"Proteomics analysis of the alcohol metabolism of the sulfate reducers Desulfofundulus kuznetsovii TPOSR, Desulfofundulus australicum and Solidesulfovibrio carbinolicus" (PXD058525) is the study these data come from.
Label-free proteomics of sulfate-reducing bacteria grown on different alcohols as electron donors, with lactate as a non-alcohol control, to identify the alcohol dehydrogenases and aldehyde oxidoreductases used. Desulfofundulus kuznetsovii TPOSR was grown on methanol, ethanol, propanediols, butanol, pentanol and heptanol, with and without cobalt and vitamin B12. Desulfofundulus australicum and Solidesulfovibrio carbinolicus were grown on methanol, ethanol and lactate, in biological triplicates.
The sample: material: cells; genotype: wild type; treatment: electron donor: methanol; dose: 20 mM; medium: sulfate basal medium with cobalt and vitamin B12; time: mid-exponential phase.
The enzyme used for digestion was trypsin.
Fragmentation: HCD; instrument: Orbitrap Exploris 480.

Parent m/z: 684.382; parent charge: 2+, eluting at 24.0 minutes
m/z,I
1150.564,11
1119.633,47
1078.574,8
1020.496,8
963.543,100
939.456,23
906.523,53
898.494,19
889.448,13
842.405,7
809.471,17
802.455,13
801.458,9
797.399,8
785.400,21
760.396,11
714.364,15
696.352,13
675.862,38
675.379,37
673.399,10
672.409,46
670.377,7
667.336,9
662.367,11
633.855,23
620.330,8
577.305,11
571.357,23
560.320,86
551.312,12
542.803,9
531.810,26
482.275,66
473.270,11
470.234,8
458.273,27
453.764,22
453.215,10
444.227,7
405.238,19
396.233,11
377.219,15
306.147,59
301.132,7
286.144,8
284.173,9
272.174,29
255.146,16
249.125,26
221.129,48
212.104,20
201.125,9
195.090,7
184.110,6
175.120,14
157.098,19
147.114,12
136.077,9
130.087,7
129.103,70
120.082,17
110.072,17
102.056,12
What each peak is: {"175.120": "y1 +R", "272.174": "y2 +P", "458.273": "y4 +SV", "571.357": "y5 +I", "672.409": "y6 +T", "809.471": "y7 +H", "405.238": "y7++", "906.523": "y8 +P", "453.764": "y8++", "963.543": "y9 +G", "482.275": "y9++", "531.810": "y10++ +V", "1119.633": "y11 +G", "560.320": "y11++", "633.855": "y12++ +F", "249.125": "b2 +TF", "306.147": "b3 +G", "696.352": "b7", "797.399": "b8 +T", "255.146": "y2-NH3", "396.233": "y7-H2O++", "473.270": "y9-H2O++", "551.312": "y11-H2O++", "444.227": "b5-H2O", "1078.574": "b11-H2O", "221.129": "a2", "675.379": "p-H2O++", "675.862": "p-NH3++", "129.103": "internal-GV-CO", "157.098": "internal-GV", "201.125": "internal-IS", "110.072": "imm. H", "120.082": "imm. F"}
Candidate: TFGVGPHTISVPR
Chance of being right: 0.99
Next best: none in contention
Modifications: none
Explained intensity: 75%
Stretches of unproven order: S10-V11